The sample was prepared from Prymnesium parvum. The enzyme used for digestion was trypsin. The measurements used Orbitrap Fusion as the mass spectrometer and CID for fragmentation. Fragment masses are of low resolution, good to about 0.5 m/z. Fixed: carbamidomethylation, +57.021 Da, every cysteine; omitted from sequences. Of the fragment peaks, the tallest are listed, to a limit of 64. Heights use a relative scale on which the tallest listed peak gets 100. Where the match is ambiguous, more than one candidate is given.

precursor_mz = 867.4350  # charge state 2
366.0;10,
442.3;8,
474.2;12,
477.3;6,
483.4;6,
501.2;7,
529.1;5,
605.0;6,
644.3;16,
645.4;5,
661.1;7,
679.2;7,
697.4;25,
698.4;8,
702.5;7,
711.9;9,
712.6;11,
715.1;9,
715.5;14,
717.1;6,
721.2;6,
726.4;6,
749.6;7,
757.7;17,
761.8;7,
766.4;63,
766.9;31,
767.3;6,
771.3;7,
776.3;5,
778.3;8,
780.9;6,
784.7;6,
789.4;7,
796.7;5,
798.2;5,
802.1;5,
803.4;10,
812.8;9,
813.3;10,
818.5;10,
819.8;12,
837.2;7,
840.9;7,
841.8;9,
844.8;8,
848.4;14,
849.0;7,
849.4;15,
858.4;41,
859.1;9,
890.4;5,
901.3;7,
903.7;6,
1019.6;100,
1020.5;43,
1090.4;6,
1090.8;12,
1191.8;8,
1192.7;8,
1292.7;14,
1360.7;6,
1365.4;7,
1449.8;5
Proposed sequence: TTPAATTAPSSSTWVQK
Assignment confidence: 0.99
Not ruled out: nothing close
Mods: none
Molecular formula: C75H120N20O27
Calculated mass: 1732.8632 Da
Mass error: -4.5 ppm
Matched intensity: 50%
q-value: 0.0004
Protein: ZNF598/HEL2 PAH domain-containing protein (AB1Y20_007763, A0AB34IV73)
Taxon: Prymnesium parvum
Order not shown by the fragments: P3-A5, P9-W14, V15-K17
Peak identities: y9 (1019.6) | y10 (1090.8) | y11 (1191.8) | y12 (1292.7) | y15(2+) (766.4) | b5 (442.3) | b7 (644.3) | b8 (715.5) | b14 (1360.7) | y7-NH3 (818.5) | y15-H2O(2+) (757.7) | b8-H2O (697.4) | parent-H2O(2+) (858.4) | b7 iso1 (645.4) | b8-H2O iso1 (698.4) | y9 iso1 (1020.5)